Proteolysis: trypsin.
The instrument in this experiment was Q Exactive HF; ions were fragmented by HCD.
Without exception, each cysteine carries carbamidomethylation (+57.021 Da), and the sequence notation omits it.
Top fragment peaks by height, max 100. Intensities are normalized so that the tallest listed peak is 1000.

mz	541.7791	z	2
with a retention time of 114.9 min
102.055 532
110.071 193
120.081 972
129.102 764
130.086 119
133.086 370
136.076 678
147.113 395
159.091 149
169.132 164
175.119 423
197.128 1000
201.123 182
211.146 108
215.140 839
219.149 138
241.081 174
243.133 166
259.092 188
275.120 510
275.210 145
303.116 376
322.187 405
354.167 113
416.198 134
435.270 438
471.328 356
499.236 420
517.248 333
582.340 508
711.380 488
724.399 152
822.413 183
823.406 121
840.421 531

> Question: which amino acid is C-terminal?
Arginine, symbol R.

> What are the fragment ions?
mz,ion
120.081,F immonium
215.140,a2
102.055,a1
840.421,y6
582.340,y4
711.380,y5
435.270,y3
175.119,y1
322.187,y2
259.092,internal EE
822.413,y6-18
241.081,internal EE-18
243.133,b2
354.167,b3-18

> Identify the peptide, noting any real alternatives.
EIEEFLFR, probability 99%

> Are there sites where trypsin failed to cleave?
The peptide contains none.

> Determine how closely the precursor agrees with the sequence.
The calculated m/z is 541.7795, so the error is -0.7 ppm.